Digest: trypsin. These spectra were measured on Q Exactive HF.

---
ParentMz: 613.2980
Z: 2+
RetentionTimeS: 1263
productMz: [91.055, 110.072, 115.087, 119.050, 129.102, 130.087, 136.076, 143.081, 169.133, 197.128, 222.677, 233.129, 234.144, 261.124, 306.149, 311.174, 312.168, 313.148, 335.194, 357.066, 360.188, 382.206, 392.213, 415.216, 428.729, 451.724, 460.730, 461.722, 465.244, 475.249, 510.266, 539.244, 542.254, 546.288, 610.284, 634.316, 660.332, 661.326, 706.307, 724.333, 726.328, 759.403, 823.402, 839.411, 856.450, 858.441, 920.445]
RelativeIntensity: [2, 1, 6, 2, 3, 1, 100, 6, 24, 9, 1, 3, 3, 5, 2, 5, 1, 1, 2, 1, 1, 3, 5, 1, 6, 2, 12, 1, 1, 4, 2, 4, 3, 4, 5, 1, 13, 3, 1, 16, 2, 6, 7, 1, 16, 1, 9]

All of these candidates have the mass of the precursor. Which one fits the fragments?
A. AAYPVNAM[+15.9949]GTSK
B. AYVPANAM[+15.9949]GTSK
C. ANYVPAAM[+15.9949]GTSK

It is A, AAYPVNAM[+15.9949]GTSK. b and y ions that find a matching peak: 12 for A, 6 for B and 5 for C.

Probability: 99%
Assigned peaks: a2+ (115.09), y1-H2O+ (129.10), y1-NH3+ (130.09), imm(Y) (136.08), b2+ (143.08), PV-CO internal (169.13), PV internal (197.13), YP-CO internal (233.13), y2+ (234.14), YP internal (261.12), b3+ (306.15), y3+ (335.19), YPV internal (360.19), PVNA internal (382.21), y4+ (392.21), y9-CH4SO++ (428.73), y9-H2O++ (451.72), y9++ (460.73), y5-CH4SO+ (475.25), y5+ (539.24), y10++ (542.25), y6-CH4SO+ (546.29), y6+ (610.28), y7-CH4SO+ (660.33), y7-H2O+ (706.31), y7+ (724.33), y8-CH4SO+ (759.40), y8+ (823.40), y9-CH4SO+ (856.45), y9+ (920.45)